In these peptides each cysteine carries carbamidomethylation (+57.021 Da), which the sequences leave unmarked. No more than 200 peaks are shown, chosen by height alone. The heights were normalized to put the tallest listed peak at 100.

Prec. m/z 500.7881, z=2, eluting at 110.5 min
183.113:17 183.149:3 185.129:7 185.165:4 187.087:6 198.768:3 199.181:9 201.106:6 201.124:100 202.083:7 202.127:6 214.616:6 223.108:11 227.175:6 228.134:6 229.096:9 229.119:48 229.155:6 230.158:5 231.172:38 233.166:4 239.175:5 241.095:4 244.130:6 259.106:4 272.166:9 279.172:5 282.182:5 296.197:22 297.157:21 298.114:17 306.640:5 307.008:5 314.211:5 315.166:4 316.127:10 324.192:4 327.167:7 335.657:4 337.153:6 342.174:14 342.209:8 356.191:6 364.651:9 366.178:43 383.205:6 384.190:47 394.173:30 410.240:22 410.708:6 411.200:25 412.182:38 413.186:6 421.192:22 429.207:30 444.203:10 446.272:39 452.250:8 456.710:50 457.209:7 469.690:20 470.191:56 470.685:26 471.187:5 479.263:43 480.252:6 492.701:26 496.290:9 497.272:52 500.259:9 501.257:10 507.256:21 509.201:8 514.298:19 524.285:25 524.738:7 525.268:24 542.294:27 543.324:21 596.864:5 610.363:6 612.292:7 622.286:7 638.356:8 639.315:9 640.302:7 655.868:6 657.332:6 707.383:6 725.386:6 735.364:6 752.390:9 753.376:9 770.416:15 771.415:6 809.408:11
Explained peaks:
  228.134 b_3
  231.172 y_2
  342.174 b_4
  411.200 b_5-18
  412.182 b_5-17
  413.186 b_5-17 M+1
  429.207 b_5
  514.298 a_6
  524.285 b_6-18
  525.268 b_6-17
  542.294 b_6
  638.356 b_7-17
  752.390 b_8-18
  753.376 b_8-17
  770.416 b_8
  771.415 b_8 M+1
Possible peptides:
#1 LGGNSLLDLV (confident, 98%)
Mods: none
Error: +1.6 ppm
Matched intensity: 21%
Residues the ladder does not order: L1-G3, L7-D8, L9-V10

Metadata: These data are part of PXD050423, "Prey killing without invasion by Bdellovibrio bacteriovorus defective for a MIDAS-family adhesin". The sample: organism: Escherichia coli prey with Bdellovibrio bacteriovorus predator; strain: B. bacteriovorus HD100 Δbd0875 on E. coli S17-1; material: empty bdelloplasts enriched by Percoll gradient; genotype: predator deletion of bd0875 (MIDAS adhesin). Proteins were proteolysed with trypsin. Instrument and fragmentation method: Q Exactive, HCD.